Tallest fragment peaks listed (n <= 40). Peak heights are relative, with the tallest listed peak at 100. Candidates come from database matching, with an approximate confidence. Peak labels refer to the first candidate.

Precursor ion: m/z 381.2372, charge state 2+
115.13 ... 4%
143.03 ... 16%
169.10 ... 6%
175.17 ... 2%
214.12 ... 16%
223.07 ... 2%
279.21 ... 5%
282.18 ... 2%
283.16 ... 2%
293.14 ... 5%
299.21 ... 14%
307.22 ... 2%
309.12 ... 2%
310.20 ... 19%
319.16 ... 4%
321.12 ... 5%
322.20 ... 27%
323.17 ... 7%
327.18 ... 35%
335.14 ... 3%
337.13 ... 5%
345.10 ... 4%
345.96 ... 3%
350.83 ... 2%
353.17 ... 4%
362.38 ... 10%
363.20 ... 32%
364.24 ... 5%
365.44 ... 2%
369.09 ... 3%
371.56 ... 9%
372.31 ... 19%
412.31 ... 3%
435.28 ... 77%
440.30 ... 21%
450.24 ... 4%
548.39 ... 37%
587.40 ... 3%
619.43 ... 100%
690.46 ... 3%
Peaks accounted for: 115.13 a2, 143.03 b2, 175.17 y1, 214.12 b3, 299.21 a4, 309.12 b4-H2O, 310.20 y5²⁺ or b4-NH3, 322.20 y2, 327.18 b4, 372.31 precursor-H2O²⁺, 412.31 a5, 435.28 y3, 440.30 b5, 548.39 y4, 587.40 b6, 619.43 y5, 690.46 y6
Leading candidate: AAALIFR, firm, 99%
Theoretical neutral mass: 760.4596 Da; Precursor error: +0.4 ppm; Explained intensity: 76%; Bonds covered: 6 of 6; Protein: TATA-box-binding protein 2 (tbp2, D4H071); Protein's organism: Haloferax volcanii; Measured neutral mass: 760.460 Da

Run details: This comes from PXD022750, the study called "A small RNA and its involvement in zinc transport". The sample under study is from Haloferax volcanii. Digest: trypsin. Which instrument and fragmentation? LTQ Orbitrap Velos and CID. Fragments were measured at unit resolution, so match them within 0.5 m/z.